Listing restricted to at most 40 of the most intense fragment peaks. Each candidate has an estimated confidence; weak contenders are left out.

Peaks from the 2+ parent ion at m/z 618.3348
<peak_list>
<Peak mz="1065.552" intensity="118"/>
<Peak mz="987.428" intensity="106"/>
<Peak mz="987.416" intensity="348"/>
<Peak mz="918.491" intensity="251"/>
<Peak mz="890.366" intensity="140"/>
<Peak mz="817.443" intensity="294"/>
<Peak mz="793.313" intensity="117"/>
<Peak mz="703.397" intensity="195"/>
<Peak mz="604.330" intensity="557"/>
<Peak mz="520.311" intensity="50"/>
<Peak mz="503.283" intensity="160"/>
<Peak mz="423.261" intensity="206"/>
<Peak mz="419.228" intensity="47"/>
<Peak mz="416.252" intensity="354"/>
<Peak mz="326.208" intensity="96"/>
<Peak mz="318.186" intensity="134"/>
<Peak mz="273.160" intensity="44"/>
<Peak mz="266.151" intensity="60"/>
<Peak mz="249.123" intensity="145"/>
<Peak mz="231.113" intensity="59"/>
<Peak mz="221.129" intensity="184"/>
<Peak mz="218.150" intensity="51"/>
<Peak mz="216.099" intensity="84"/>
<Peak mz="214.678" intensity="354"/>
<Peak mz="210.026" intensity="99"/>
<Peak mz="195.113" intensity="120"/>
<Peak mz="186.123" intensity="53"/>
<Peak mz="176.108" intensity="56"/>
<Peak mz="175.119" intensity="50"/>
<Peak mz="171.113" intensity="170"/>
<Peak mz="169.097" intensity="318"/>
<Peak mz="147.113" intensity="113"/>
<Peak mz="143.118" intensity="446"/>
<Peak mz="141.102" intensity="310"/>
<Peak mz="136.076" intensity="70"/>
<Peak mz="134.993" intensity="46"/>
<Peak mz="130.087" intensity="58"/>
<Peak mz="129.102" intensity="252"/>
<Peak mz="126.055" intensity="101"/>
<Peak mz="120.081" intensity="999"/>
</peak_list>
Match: GIFTNVTSPTAK
Confidence in the match: 0.99
Alternatives: n/a
Chemical formula: C55H90N14O18; Calculated mass: 1234.6558 Da; Intensity explained: 63%; Cleavages seen: 9 of 11; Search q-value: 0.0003; Protein match: Sedoheptulose-1,7-bisphosphatase, chloroplastic (LOC100828873, I1HTG2); Species: Brachypodium distachyon
Labelled peaks:
120.081,imm(F)
604.330,y6
143.118,a2
416.252,y4
817.443,y8
129.102,y1-H2O
918.491,y9
703.397,y7
221.129,internal-FT-CO
171.113,b2
503.283,y5
249.123,internal-FT
318.186,b3
1065.552,y10
147.113,y1
216.099,internal-TN
231.113,internal-FT-H2O
130.087,y1-NH3
218.150,y2
419.228,b4

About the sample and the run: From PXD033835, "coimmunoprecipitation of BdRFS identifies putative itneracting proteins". Sample source (organism): Brachypodium distachyon. Recorded for this sample: material: leaf; health: healthy; extract: co-immunoprecipitation eluate, in-gel trypsin digest. The peptides result from digestion with trypsin. Data were collected on Q Exactive HF. Fragment peaks have been charge-reduced to 1+ wherever their charge could be determined.